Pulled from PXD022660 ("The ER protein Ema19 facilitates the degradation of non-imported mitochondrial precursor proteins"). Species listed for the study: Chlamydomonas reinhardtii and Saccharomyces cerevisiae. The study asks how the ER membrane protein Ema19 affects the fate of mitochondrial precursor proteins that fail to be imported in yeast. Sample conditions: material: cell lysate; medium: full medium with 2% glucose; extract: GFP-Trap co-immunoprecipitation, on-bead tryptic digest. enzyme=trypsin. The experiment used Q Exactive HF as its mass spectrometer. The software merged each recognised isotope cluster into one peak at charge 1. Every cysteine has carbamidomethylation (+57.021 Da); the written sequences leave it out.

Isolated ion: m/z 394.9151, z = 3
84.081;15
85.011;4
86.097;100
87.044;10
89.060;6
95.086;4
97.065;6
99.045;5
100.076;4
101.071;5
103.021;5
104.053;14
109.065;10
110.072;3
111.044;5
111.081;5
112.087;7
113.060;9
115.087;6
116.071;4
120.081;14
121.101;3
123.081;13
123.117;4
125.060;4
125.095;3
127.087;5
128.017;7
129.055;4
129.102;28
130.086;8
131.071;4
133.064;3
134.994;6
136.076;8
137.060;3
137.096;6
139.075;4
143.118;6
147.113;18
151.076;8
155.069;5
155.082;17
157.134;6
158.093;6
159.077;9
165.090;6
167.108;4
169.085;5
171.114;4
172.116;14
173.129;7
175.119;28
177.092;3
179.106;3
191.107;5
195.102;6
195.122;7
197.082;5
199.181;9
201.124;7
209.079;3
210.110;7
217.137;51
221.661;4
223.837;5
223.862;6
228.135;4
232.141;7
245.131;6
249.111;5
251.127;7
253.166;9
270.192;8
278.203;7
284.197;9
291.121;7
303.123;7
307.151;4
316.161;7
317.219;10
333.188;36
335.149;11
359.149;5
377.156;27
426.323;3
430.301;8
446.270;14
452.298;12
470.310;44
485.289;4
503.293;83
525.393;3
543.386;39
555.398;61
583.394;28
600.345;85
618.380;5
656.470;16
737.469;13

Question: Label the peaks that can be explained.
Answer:
175.119,y1 +R
232.141,y2 +G
333.188,y3 +T
446.270,y4 +I
503.293,y5 +G
600.345,y6 +P
270.192,b2 +LR
470.310,b4 +IS
583.394,b5 +I
737.469,b7 +PG
158.093,y1-NH3
316.161,y3-NH3
485.289,y5-H2O
253.166,b2-NH3
127.087,b2-NH3 2+
452.298,b4-H2O
555.398,a5
143.118,int GI-CO
155.082,int PG
159.077,int TG
171.114,int GI
173.129,int IS-CO
201.124,int IS
86.097,immonium L/I
112.087,immonium R-NH3

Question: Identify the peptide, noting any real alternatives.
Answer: LRISIPGITGR
How sure: firm